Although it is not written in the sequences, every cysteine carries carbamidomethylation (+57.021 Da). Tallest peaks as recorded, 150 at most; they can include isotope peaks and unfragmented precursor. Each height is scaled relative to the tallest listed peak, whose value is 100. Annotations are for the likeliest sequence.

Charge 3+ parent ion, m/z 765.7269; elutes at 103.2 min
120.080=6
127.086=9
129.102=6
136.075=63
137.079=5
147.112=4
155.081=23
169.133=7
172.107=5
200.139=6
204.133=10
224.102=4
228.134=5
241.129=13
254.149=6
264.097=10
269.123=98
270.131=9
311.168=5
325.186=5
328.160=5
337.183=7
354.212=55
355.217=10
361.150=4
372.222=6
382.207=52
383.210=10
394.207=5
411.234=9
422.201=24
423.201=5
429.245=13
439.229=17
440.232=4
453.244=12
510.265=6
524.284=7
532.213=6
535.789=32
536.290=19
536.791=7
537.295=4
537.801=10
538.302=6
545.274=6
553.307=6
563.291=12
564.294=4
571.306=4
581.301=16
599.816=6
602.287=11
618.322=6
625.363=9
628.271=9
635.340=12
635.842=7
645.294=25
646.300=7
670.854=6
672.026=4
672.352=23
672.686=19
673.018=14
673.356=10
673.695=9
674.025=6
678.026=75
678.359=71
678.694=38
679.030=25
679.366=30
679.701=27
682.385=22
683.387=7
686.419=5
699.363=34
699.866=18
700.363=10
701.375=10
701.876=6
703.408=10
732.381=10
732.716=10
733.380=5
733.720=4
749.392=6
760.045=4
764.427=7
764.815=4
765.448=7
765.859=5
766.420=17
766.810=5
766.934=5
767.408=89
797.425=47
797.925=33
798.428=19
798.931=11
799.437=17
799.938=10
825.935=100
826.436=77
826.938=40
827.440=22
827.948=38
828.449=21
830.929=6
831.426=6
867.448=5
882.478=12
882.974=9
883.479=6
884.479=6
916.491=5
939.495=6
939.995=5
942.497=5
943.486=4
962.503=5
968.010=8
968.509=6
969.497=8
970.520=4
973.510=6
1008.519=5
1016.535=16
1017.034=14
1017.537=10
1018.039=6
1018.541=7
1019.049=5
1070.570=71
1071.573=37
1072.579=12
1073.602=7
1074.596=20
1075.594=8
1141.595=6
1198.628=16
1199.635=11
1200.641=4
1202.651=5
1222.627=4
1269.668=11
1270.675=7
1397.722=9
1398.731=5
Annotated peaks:
y1 +K: 147.112
y2 +G: 204.133
y4 +PA: 372.222
y5 +G: 429.245
y7 +PV: 625.363
y8 +G: 682.385
y10 +PH: 916.491
y11 +G: 973.510
y12 +P: 1070.570
y12²⁺: 535.789
y13²⁺ +A: 571.306
y14 +G: 1198.628
y14²⁺: 599.816
y15 +A: 1269.668
y15²⁺: 635.340
y16²⁺ +A: 670.854
y17 +G: 1397.722
y17²⁺: 699.363
y19²⁺ +PV: 797.425
y20²⁺ +G: 825.935
y21²⁺ +I: 882.478
y22²⁺ +N: 939.495
y23²⁺ +G: 968.010
y24²⁺ +P: 1016.535
y24³⁺: 678.026
y25³⁺ +Y: 732.381
b2 +[Carbamyl]-GY: 264.097
b3 +P: 361.150
b5 +GN: 532.213
b6 +I: 645.294
y1-H2O: 129.102
y4-H2O: 354.212
b6-NH3: 628.271
parent-NH3³⁺: 760.045
PG-CO internal: 127.086
PG internal: 155.081
NI-CO internal: 200.139
NI internal: 228.134
GPV internal: 254.149
PGN internal: 269.123
GPVG internal: 311.168
PVGA internal: 325.186
PGNI internal: 382.207
PGNIG internal: 439.229
PVGAAG internal: 453.244
Imm-Y: 136.075
Imm-Y 13C: 137.079
y4-H2O 13C: 355.217
PGNI internal 13C: 383.210
PGNIG internal 13C: 440.232
y12²⁺ 13C: 536.290
y12²⁺ 13C2: 536.791
y12²⁺ 13C3: 537.295
y15²⁺ 13C: 635.842
b6 13C: 646.300
y24³⁺ 13C: 678.359
y24³⁺ 13C2: 678.694
y24³⁺ 13C3: 679.030
y8 13C: 683.387
y17²⁺ 13C: 699.866
y17²⁺ 13C2: 700.363
y25³⁺ 13C: 732.716
y19²⁺ 13C: 797.925
y19²⁺ 13C2: 798.428
y19²⁺ 13C3: 798.931
y20²⁺ 13C: 826.436
y20²⁺ 13C2: 826.938
y20²⁺ 13C3: 827.440
y21²⁺ 13C: 882.974
y21²⁺ 13C2: 883.479
y22²⁺ 13C: 939.995
y23²⁺ 13C: 968.509
y24²⁺ 13C: 1017.034
y24²⁺ 13C2: 1017.537
y24²⁺ 13C3: 1018.039
y12 13C: 1071.573
y12 13C2: 1072.579
y14 13C: 1199.635
y14 13C2: 1200.641
y15 13C: 1270.675
y17 13C: 1398.731
Peptide: [Carbamyl]-GYPGNIGPVGAAGAPGPHGPVGPAGK
How sure: very high, 99%
Alternatives: none in contention
Formula: C102H155N31O30 | Calculated mass: 2294.1556 Da | Precursor error: +1.4 ppm | Explained intensity: 68% | Cleavages seen: 21 of 25 | From protein: Collagen alpha-2(I) chain (COL1A2, P08123) | Location: 949-974 | Order not shown by the fragments: P8-V9, P17-H18, P20-V21, P23-A24

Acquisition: This one is from Homo sapiens. The sample: material: cultured cells; method: SILAC triplex (light, medium, heavy), Q Exactive HCD DDA; mixed cell types: embryonic stem cells, embryonic stem cell-derived MSC, bone marrow-derived MSC; extract: nuclear protein fraction; fraction: 10. Proteins were digested with trypsin. Fragmented by HCD.